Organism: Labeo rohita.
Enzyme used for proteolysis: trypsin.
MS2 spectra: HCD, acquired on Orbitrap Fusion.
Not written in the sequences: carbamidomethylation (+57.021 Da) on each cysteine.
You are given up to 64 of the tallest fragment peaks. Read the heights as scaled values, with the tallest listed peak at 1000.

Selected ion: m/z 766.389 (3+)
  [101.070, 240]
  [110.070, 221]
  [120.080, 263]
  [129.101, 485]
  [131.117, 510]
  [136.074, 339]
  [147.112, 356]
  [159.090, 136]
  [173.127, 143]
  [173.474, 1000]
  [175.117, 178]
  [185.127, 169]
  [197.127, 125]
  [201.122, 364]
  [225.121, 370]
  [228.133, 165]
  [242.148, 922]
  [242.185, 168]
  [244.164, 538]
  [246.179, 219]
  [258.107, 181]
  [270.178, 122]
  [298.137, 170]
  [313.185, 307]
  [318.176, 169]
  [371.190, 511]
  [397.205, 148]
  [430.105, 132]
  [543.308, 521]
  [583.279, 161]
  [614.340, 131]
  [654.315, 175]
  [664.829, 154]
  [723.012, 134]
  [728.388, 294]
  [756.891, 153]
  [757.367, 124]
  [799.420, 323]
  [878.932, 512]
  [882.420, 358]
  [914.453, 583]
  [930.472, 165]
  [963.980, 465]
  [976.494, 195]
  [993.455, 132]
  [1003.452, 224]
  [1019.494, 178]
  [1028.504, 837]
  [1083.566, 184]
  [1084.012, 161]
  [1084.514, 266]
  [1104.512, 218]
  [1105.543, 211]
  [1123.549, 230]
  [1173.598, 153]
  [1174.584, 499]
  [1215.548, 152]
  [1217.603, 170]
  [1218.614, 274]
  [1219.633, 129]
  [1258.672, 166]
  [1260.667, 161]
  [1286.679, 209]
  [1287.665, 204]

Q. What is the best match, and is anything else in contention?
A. LQEVAPDRVDPFMANAPAEVK
Match probability: 99%
Runners-up: none in contention

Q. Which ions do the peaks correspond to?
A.
mz,ion
242.148,b2
1028.504,y19^2
914.453,y17^2
543.308,y5
878.932,y16^2
371.190,b3
1174.584,y11
129.101,y1-18
963.980,y18^2
225.121,b2-17
147.112,y1
799.420,y8
728.388,y7
1084.514,y20-17^2 iso1
120.080,imm(F)
101.070,imm(Q)
1123.549,b10
246.179,y2
1105.543,b10-18
258.107,int(QE)
1019.494,y19-18^2
298.137,int(PAE)
930.472,y9
1084.012,y20-17^2
583.279,int(PDRVD)
397.205,int(EVAP)
614.340,y6

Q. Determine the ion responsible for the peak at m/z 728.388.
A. m/z 728.388 represents y7, namely the last 7 residues (NAPAEVK), charge 1+.

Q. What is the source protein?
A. Translationally-controlled tumor protein homolog (tpt1, Q98SJ7), residues 102 to 122 (shared; other genes: 1).

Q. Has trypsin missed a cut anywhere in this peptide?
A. The peptide has 1, after R8.